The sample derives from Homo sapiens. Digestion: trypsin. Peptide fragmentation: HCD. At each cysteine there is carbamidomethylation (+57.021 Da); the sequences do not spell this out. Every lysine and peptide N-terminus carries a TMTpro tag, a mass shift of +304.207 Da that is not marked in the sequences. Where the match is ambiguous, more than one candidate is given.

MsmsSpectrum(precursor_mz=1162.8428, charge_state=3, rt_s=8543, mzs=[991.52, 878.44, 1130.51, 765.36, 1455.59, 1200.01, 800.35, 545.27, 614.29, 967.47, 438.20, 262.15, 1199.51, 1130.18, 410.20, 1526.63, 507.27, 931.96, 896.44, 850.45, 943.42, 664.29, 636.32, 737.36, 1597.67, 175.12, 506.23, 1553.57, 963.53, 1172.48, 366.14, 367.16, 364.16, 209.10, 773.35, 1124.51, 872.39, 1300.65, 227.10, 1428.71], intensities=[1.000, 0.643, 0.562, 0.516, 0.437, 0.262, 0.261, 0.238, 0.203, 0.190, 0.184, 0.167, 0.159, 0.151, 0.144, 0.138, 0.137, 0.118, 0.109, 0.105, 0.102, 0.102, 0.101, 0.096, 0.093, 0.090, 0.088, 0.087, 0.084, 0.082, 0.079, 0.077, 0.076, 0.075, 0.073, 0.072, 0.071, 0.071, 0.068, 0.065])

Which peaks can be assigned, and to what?
ion	m/z
b6+	991.52
b5+	878.44
precursor-H3PO4+++ isotope	1130.51
b4+	765.36
y15-H3PO4+	1455.59
y25-H3PO4++ isotope	1200.01
y8-H3PO4+	800.35
y5+	545.27
y6-H3PO4+	614.29
b16++	967.47
internal-PPDGA	438.20
y2+	262.15
y25-H3PO4++	1199.51
precursor-H3PO4+++	1130.18
y16-H3PO4+	1526.63
b2+	507.27
b15++	931.96
b14++	896.44
a5+	850.45
b3+	636.32
a4+	737.36
y17-H3PO4+	1597.67
y1+	175.12
internal-PEHAA	506.23
y15+	1553.57
a6+	963.53
y12-H3PO4+	1172.48
internal-PPDG	367.16
internal-PEH	364.16
internal-HA	209.10
b9+	1300.65
internal-PE	227.10
b11+	1428.71

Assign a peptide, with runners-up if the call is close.
SDEELLPPDGAPEHAAPGEGAEDADS[+79.9663]GPESR
Probability: 0.99

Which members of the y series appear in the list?
y1, y2, y5 and y15.

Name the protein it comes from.
Sal-like protein 3 (SALL3, Q9BXA9), residues 14 to 44.

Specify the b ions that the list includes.
b2, b3, b4, b5, b6, b9, b11, b14, b15 and b16.